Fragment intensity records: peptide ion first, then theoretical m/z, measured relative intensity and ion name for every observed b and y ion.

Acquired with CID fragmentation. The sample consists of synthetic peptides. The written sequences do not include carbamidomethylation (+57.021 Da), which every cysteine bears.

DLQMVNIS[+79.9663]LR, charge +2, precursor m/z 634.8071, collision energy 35
{229.118, 0.08} = b2|{288.203, 0.12} = y2|{341.668, 0.12} = y5^2|{357.177, 0.62} = b3|{391.202, 0.11} = y6^2|
{455.201, 0.79} = y3|{488.217, 0.49} = b4|{520.752, 0.70} = y8^2|{568.285, 0.30} = y4|{577.294, 1.00} = y9^2|
{587.286, 0.92} = b5|{682.328, 0.85} = y5|{701.329, 0.13} = b6|{781.397, 0.58} = y6|{814.413, 0.62} = b7|
{912.437, 0.54} = y7|{981.411, 0.02} = b8|{1040.496, 0.05} = y8|{1094.495, 0.12} = b9

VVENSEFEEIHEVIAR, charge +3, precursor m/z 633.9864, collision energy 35
{199.144, 0.04} = b2|{328.187, 0.01} = b3|{362.709, 0.01} = y6^2|{442.230, 0.01} = b4|{483.772, 0.02} = y8^2|
{548.293, 0.03} = y9^2|{621.828, 0.04} = y10^2|{686.349, 0.05} = y11^2|{729.865, 0.08} = y12^2|{786.886, 0.19} = y13^2|
{851.408, 1.00} = y14^2|{900.942, 0.07} = y15^2

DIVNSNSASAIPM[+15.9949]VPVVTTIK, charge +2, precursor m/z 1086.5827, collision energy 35
{462.292, 0.02} = y4|{561.361, 0.01} = y5|{757.482, 0.13} = y7|{801.374, 0.02} = b8|{856.550, 0.02} = y8|
{888.406, 0.01} = b9|{922.993, 0.04} = y18^2|{959.443, 0.07} = b10|{1072.527, 0.30} = b11|{1100.638, 1.00} = y10|
{1213.722, 0.14} = y11|{1284.760, 0.04} = y12|{1371.792, 0.06} = y13|{1415.683, 0.05} = b14|{1442.829, 0.02} = y14|
{1529.861, 0.01} = y15

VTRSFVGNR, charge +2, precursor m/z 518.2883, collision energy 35
{175.119, 0.30} = y1|{201.123, 0.10} = b2|{222.632, 0.01} = b4^2|{223.130, 0.02} = y4^2|{289.162, 0.07} = y2|
{296.166, 0.03} = b5^2|{340.180, 0.07} = y6^2|{345.700, 0.03} = b6^2|{346.183, 0.27} = y3|{357.224, 0.30} = b3|
{374.211, 0.04} = b7^2|{418.230, 0.22} = y7^2|{431.233, 0.05} = b8^2|{444.257, 0.14} = b4|{445.252, 0.33} = y4|
{468.754, 0.19} = y8^2|{591.325, 0.17} = b5|{592.320, 0.42} = y5|{679.352, 1.00} = y6|{690.393, 0.66} = b6|
{747.415, 0.21} = b7|{861.458, 0.54} = b8

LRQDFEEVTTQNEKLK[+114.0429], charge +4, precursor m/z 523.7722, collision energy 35
{261.156, 0.06} = y1|{270.192, 0.02} = b2|{330.677, 0.07} = b5^2|{359.196, 0.06} = y8^3|{373.214, 0.07} = y5^2|
{374.240, 0.03} = y2|{392.219, 0.08} = y9^3|{395.198, 0.18} = b6^2|{435.233, 0.12} = y10^3|{437.243, 0.14} = y6^2|
{459.719, 0.29} = b7^2|{478.247, 0.04} = y11^3|{487.767, 0.43} = y7^2|{502.335, 0.12} = y3|{509.254, 0.97} = b8^2|
{513.278, 0.08} = b4|{538.291, 1.00} = y8^2|{559.777, 0.24} = b9^2|{573.616, 0.04} = b14^3|{587.825, 0.36} = y9^2|
{610.301, 0.02} = b10^2|{631.377, 0.04} = y4|{652.346, 0.26} = y10^2|{660.346, 0.17} = b5|{674.331, 0.01} = b11^2|
{716.868, 0.09} = y11^2|{745.420, 0.06} = y5|{789.389, 0.06} = b6|{790.402, 0.04} = y12^2|{795.873, 0.02} = b13^2|
{873.479, 0.01} = y6|{918.432, 0.11} = b7|{1017.500, 0.02} = b8

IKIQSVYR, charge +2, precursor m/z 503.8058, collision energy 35
{175.119, 0.05} = y1|{242.186, 0.20} = b2|{262.645, 0.01} = y4^2|{338.182, 0.09} = y2|{355.270, 0.13} = b3|
{383.216, 0.01} = y6^2|{437.251, 0.04} = y3|{447.264, 0.46} = y7^2|{483.329, 0.05} = b4|{524.283, 0.18} = y4|
{652.341, 0.38} = y5|{669.429, 0.02} = b6|{765.425, 1.00} = y6|{832.493, 0.02} = b7|{893.520, 0.01} = y7